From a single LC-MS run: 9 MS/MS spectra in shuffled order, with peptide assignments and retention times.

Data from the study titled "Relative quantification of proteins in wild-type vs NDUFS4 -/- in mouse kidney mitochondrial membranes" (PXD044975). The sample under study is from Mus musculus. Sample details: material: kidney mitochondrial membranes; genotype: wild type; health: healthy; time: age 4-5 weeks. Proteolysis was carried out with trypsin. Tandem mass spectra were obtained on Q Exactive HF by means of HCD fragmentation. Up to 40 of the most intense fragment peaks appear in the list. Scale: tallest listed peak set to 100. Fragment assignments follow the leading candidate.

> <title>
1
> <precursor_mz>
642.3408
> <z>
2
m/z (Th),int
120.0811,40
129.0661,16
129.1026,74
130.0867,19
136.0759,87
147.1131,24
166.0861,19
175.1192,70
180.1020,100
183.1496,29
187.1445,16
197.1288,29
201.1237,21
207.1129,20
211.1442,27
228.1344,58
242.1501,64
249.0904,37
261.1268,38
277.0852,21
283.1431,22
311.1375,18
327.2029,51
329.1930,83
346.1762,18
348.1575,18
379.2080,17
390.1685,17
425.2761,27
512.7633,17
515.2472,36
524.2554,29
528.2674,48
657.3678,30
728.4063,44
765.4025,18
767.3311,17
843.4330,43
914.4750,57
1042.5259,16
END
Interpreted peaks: y3 (329.1930), y1 (175.1192), b3 (242.1501), y9 (914.4750), y7 (728.4063), y8 (843.4330), y6 (657.3678), internal QPG (283.1431), y10-H2O++ (512.7633), b2 (129.0661), y10 (1042.5259)
Rank 1: GALQADASLQPGR
Chance of being right: 0.99
tR = 26.9 min

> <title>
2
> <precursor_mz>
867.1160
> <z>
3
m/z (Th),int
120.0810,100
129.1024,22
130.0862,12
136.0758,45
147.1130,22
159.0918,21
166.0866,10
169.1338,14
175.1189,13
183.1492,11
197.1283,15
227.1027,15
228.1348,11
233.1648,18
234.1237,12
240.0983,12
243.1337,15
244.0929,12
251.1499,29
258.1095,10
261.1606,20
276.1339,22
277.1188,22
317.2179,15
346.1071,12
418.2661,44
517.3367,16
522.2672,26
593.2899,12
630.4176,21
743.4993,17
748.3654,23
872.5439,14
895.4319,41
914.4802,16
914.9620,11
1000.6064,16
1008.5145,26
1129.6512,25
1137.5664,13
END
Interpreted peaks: Imm-F (120.0810), y4 (418.2661), b8 (895.4319), b2 (251.1499), b5 (522.2672), b9 (1008.5145), y10 (1129.6512), b7 (748.3654), y1-H2O (129.1024), internal EF (277.1188), y1 (147.1130), y6 (630.4176), internal FI (261.1606), internal FI-CO (233.1648), y7 (743.4993), y5 (517.3367), y9 (1000.6064), y3 (317.2179), internal PE (227.1027), internal IE (243.1337), y8 (872.5439), b10 (1137.5664), internal EQ-H2O (240.0983), y1-NH3 (130.0862), internal EQ (258.1095)
Rank 1: IHAEAPEFIEM(+15.99)SVEQEILVTGIK
Chance of being right: 0.99
tR = 62.0 min

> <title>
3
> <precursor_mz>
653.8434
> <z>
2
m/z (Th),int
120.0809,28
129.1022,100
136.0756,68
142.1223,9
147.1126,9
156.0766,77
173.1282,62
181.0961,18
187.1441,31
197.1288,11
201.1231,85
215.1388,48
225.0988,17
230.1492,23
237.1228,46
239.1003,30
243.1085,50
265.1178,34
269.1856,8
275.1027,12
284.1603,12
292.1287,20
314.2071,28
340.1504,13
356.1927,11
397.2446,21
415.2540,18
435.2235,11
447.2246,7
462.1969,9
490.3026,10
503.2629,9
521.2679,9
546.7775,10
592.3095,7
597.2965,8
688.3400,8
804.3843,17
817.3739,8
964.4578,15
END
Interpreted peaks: y1 (156.0766), y2 (243.1085), b2 (215.1388), a2 (187.1441), Imm-F (120.0809), y2-H2O (225.0988), y8 (964.4578), b2-H2O (197.1288), y3 (356.1927), b4 (490.3026), y9++ (546.7775), y4 (503.2629), internal FENA (462.1969), y6 (688.3400), y10++ (597.2965)
Rank 1: ITKFENAFLSH
Chance of being right: 0.99
tR = 35.4 min

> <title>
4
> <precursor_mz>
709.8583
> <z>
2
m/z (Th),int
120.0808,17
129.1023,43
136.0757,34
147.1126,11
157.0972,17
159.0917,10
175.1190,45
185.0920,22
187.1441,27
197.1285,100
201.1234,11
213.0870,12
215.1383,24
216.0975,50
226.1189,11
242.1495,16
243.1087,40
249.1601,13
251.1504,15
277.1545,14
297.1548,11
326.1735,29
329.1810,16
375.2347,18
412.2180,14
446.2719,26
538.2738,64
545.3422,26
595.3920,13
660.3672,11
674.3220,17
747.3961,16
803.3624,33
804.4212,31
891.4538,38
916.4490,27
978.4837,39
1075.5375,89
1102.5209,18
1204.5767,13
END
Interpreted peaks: b2-H2O (197.1285), y11 (1075.5375), y11++ (538.2738), y1 (175.1190), y10 (978.4837), y9 (891.4538), y8 (804.4212), b3-H2O (326.1735), a2 (187.1441), y5 (545.3422), y4 (446.2719), b2 (215.1383), internal PS (185.0920), y3 (375.2347), internal PS-CO (157.0972), y7 (747.3961), y12 (1204.5767), y6 (660.3672), internal SI (201.1234)
Rank 1: LTEPSSGSDVASIR
Chance of being right: 0.99
tR = 28.2 min

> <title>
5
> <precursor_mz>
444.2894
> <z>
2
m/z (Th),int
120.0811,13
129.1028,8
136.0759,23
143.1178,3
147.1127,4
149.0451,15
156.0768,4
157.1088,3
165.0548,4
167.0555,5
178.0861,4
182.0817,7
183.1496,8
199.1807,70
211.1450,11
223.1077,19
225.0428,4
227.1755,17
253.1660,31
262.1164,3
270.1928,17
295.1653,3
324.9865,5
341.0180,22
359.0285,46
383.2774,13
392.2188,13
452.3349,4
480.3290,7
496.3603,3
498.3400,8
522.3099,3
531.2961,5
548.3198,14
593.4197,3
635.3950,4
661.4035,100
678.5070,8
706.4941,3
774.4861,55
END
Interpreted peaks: y5 (661.4035), a2 (199.1807), y6 (774.4861), Imm-Y (136.0759), internal IR (270.1928), b2 (227.1755), y4 (548.3198), internal LIR (383.2774), y3 (392.2188), internal PL (211.1450), internal PL-CO (183.1496), a6 (678.5070), y1 (182.0817), internal LIRP (480.3290), y4-NH3 (531.2961), b6 (706.4941), y2 (295.1653), b4 (496.3603), b5 (593.4197)
Rank 1: ILIRPLY
Chance of being right: 0.99
tR = 40.3 min

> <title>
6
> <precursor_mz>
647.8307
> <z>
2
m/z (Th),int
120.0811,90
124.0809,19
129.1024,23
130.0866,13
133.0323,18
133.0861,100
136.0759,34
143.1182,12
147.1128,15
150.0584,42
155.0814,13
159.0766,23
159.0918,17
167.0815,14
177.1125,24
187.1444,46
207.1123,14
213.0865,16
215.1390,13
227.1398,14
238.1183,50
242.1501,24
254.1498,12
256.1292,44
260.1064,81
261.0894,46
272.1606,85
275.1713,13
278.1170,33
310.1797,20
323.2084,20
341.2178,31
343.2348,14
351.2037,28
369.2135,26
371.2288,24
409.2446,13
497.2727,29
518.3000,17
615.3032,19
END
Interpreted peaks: Imm-F (120.0811), b3 (272.1606), y2-H2O (260.1064), internal PGT-H2O (238.1183), y2-NH3 (261.0894), internal PGT (256.1292), y1 (150.0584), y2 (278.1170), internal PGTIQ (497.2727), internal PGTI (369.2135), b4 (371.2288), b2 (159.0766), b5 (518.3000), a4 (343.2348), b3-H2O (254.1498)
Rank 1: TGLVFMPGTIQM
Chance of being right: 0.99
tR = 63.5 min

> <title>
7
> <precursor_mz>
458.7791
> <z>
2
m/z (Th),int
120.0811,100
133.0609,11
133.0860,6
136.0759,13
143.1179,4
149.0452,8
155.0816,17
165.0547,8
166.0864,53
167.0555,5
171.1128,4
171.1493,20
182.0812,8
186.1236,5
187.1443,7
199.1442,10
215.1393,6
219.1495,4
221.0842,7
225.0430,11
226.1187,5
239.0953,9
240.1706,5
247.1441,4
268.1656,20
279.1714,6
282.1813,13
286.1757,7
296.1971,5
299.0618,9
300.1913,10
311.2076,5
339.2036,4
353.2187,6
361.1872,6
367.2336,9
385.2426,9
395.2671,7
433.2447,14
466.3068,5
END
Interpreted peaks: Imm-F (120.0811), y1 (166.0864), internal PGL (268.1656), a2 (171.1493), internal PG (155.0816), y4 (433.2447), b3-H2O (282.1813), b3 (300.1913), b2 (199.1442), internal VTIA (385.2426), internal TIA (286.1757), internal TI-CO (187.1443), b4-H2O (395.2671), internal TI (215.1393), y2 (279.1714), internal APG (226.1187), b5-H2O (466.3068), internal GL-CO (143.1179), internal IAPG (339.2036), internal GL (171.1128)
Rank 1: VVTIAPGLF
Chance of being right: 0.99
tR = 56.1 min

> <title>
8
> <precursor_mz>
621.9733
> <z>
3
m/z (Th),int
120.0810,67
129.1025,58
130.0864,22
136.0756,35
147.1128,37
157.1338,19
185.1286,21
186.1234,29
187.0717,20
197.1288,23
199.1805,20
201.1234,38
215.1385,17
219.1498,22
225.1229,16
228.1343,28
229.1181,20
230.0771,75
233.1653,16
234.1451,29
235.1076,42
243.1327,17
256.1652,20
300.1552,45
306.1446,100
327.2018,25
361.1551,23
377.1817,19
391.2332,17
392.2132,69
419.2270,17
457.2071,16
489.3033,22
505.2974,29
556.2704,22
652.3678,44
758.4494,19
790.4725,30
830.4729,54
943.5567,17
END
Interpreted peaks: b2 (230.0771), y4 (392.2132), Imm-F (120.0810), y1-H2O (129.1025), y6 (652.3678), y1 (147.1128), y5 (505.2974), y2 (234.1451), internal INV (327.2018), b5 (556.2704), y1-NH3 (130.0864), internal FISA (419.2270), b4 (457.2071)
Rank 1: DNINVVEGNEQFISASK
Chance of being right: 0.99
tR = 41.2 min

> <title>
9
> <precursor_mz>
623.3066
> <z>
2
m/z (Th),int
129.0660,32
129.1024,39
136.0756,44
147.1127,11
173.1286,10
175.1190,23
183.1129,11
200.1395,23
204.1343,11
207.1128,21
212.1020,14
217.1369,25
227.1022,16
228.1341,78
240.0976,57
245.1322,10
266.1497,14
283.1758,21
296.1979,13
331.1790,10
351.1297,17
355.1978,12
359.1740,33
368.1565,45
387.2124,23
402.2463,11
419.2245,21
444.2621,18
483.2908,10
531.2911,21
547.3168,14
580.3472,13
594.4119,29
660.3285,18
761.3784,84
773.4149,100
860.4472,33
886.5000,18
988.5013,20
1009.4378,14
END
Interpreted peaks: y6 (761.3784), b2-H2O (240.0976), b3-H2O (368.1565), y7 (860.4472), y1 (175.1190), y4 (531.2911), y8 (988.5013), y5 (660.3285), y3 (402.2463)
Rank 1: EQQVTEENLR
Chance of being right: 0.99
tR = 18.4 min